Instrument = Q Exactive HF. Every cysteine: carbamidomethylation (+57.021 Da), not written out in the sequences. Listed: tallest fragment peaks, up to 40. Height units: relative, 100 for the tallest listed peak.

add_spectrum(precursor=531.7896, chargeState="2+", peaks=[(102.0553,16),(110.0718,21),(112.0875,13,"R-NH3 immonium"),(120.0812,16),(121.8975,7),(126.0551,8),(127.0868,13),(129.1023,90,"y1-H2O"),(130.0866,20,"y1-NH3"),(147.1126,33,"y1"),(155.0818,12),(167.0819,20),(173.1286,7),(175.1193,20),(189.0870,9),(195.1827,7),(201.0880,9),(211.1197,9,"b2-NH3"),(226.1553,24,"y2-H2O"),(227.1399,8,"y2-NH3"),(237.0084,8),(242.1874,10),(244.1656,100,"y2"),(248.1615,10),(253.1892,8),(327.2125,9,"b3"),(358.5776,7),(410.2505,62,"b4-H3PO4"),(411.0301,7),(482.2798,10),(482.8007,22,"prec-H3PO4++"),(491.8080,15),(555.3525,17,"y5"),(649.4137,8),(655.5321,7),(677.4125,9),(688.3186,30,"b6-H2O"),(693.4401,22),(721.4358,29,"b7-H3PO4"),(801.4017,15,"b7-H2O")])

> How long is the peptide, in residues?
9 residues.

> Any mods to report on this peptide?
Yes. Modification entry: phosphorylation on T4.

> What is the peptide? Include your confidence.
ARVT[Phospho]PTLPK (prob. 0.99)

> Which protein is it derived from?
Histone lysine demethylase PHF8 (PHF8, Q9UPP1), residues 883 to 891.

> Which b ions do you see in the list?
b3.

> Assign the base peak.
Peak at m/z 244.1656, assigned y2: the last 2 residues (PK), charge 1+.